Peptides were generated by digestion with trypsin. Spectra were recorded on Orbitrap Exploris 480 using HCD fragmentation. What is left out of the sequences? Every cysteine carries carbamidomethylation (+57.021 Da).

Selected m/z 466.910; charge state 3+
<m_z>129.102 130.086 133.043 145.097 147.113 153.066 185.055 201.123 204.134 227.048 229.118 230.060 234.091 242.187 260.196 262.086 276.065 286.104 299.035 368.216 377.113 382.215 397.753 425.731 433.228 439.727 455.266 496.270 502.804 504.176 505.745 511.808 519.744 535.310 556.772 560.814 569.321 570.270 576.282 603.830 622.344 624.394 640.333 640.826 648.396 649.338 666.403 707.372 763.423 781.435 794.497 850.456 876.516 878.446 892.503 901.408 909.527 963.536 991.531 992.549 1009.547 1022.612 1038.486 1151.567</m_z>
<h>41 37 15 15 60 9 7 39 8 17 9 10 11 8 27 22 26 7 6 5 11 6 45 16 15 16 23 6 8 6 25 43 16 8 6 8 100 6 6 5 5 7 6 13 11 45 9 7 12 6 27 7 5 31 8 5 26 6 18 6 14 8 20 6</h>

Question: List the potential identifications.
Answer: TCDLDGLRAHLK, probability 99%

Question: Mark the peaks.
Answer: y1+ = 147.11 | y2+ = 260.20 | y5+ = 624.39 | y7+ = 794.50 | y7++ = 397.75 | y8+ = 909.53 | y8++ = 455.27 | y9+ = 1022.61 | y9++ = 511.81 | y10++ = 569.32 | y11++ = 649.34 | y11+++ = 433.23 | b2+ = 262.09 | b3+ = 377.11 | b10++ = 570.27 | y1-H2O+ = 129.10 | y1-NH3+ = 130.09 | y2-H2O+ = 242.19 | y8-NH3+ = 892.50 | y9-H2O++ = 502.80 | y10-NH3++ = 560.81 | y11-H2O++ = 640.33 | y11-NH3++ = 640.83 | a2+ = 234.09 | int(DL-CO) = 201.12 | int(DL) = 229.12 | int(CD) = 276.07 | int(CDLD) = 504.18 | Imm-C(cam) = 133.04